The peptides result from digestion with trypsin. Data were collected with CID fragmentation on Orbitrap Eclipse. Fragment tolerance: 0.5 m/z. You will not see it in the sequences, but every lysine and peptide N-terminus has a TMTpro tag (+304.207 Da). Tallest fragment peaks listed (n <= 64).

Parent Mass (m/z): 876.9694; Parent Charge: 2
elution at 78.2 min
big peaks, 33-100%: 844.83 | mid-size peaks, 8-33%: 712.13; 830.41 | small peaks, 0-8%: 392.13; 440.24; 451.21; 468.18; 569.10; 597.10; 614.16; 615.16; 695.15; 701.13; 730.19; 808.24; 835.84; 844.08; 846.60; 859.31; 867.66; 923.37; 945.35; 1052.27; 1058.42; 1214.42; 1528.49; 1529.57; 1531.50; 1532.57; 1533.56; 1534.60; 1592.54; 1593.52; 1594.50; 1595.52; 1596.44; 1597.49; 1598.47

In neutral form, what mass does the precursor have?
Evaluating 2 × (m/z − 1.00728) gives 1751.924 Da.

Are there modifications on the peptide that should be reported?
Yes, the peptide has oxidation on M2.

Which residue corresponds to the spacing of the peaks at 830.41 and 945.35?
A gap of 114.94 fits aspartate (D), residue mass 115.03.

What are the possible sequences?
* SM[+15.9949]GVIDESYK (prob. 0.99)

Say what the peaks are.
392.13: b1 | 451.21: y1 | 597.10: y2-NH3 | 695.15: b4 | 701.13: y3 | 808.24: b5 | 830.41: y4 | 923.37: b6 | 945.35: y5 | 1058.42: y6

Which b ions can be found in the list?
b1, b4, b5 and b6.